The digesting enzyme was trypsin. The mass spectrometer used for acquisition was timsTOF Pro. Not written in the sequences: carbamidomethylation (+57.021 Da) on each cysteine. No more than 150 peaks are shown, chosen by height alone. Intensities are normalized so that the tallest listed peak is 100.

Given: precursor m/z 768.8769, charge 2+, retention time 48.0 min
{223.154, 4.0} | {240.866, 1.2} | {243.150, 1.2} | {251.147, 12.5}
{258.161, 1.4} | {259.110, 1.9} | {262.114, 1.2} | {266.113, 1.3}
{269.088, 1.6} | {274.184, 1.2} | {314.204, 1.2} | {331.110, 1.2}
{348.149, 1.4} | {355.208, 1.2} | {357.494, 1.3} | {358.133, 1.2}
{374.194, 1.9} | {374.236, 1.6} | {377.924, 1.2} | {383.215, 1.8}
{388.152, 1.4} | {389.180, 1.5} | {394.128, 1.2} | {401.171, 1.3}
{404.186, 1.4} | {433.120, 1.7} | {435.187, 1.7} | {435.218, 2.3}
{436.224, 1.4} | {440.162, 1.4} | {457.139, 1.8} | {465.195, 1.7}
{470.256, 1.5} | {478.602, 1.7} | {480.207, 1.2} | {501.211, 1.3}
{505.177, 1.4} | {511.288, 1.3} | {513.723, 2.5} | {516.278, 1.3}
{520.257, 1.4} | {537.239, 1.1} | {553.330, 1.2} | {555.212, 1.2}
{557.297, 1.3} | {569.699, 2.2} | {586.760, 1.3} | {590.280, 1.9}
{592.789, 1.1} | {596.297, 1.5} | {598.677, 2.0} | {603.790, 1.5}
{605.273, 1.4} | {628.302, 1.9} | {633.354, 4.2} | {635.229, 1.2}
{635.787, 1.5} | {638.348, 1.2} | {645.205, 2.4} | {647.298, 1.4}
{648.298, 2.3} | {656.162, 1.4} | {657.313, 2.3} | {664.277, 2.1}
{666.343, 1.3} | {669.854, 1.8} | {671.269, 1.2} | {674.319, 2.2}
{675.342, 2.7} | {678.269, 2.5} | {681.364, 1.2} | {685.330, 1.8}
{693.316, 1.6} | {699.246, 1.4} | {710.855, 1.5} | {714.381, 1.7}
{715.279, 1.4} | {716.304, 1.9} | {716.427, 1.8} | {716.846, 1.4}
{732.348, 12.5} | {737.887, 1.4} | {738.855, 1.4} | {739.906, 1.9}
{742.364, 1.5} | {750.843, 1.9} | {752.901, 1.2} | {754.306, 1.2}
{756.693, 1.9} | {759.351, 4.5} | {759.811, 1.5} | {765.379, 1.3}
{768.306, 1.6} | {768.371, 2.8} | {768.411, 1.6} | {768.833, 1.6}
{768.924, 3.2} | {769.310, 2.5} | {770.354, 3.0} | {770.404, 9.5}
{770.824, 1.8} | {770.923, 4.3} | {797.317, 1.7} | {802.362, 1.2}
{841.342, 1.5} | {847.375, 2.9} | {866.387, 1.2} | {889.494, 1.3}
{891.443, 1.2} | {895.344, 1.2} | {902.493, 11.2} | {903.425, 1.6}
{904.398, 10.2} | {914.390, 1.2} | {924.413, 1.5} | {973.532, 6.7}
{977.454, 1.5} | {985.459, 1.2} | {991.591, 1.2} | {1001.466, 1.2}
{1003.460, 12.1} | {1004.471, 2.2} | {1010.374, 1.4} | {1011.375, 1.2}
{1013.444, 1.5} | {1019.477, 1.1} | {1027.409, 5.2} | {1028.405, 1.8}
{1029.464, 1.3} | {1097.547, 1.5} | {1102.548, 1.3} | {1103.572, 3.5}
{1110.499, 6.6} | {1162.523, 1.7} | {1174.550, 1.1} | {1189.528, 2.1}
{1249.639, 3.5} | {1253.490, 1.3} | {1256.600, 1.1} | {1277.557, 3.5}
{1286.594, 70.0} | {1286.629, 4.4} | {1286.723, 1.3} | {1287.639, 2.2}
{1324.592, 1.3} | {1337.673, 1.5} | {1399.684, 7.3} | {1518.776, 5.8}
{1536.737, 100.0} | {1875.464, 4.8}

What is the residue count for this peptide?
Number of residues: 14.

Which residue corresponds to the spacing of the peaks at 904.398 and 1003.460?
They sit 99.062 apart, and that matches valine (V) (residue mass 99.068).

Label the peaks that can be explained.
ion	m/z
y6	675.342
y7 +G	732.348
y8 +D	847.375
y9 +G	904.398
y10 +V	1003.460
y11 +W	1189.528
y12 +P	1286.594
y13 +L	1399.684
b2 +HL	251.147
b5 +PWV	633.354
b9	977.454
b11 +NA	1162.523
b12 +D	1277.557
y6-18	657.313
y10-18	985.459
y11-17^2	586.760
b4-18	516.278
b10-18^2	537.239
a2	223.154
prec	1536.737
int. GDNA	358.133
y10 13C	1004.471

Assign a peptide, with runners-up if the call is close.
HLPWVGDGDNADIK
Estimated confidence: almost certain, 99%

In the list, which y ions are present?
y6, y7, y8, y9, y10, y11, y12 and y13.

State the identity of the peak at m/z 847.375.
Ion: y8. m/z: 847.375. Corresponds to the last 8 residues (DGDNADIK), charge 1+.

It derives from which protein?
LOW QUALITY PROTEIN: hepatocyte growth factor-like protein (LOC109092336, A0A9Q9WFM5, Cyprinus carpio), residues 81 to 94; number of other genes with the same peptide: 23.